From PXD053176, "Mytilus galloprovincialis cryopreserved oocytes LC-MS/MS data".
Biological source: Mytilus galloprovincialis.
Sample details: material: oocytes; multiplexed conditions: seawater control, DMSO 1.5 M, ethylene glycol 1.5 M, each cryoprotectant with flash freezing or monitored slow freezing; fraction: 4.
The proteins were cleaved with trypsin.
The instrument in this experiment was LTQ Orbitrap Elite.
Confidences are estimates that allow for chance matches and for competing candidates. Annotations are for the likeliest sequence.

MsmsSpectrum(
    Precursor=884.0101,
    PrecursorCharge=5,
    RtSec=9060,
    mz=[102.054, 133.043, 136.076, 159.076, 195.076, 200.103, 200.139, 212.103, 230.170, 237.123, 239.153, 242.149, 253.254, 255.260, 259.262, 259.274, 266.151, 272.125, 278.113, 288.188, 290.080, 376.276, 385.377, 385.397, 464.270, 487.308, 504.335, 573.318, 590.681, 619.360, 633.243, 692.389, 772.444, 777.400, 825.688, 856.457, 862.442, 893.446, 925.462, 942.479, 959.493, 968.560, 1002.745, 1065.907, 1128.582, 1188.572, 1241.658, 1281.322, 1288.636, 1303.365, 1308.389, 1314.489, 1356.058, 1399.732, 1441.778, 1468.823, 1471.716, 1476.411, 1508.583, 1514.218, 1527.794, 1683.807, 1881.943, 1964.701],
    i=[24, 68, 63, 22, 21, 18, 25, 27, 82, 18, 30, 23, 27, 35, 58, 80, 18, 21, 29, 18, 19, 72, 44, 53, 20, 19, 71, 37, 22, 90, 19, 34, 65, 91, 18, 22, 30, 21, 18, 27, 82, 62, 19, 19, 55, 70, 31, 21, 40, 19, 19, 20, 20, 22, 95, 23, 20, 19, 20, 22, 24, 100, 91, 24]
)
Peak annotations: 1683.807 b13-CH4SO; 777.400 b5; 1881.943 b15-CH4SO; 619.360 y3; 959.493 y6; 230.170 intact tag; 376.276 y1; 504.335 y2; 1188.572 b8; 133.043 imm C(cam); 136.076 imm Y; 1288.636 y9; 862.442 y5; 942.479 y6-NH3; 102.054 imm E; 272.125 internal-VGD; 464.270 b2; 487.308 y2-NH3
Shortlist:
- (tmt)-FSPTDFYTVM(ox)EPSVVGDC(cam)ETTYNIETDIPNEDQK(tmt) (0.90)
Modified residues: a TMT 6/10/11-plex tag on the N-terminus, oxidation on M10, carbamidomethylation on C18 and a TMT 6/10/11-plex tag on K34; Formula: C187[13C]8H293N41[15N]2O69S2; Calculated mass: 4415.0391 Da; Explained intensity: 44%; Cleavages seen: 9 of 33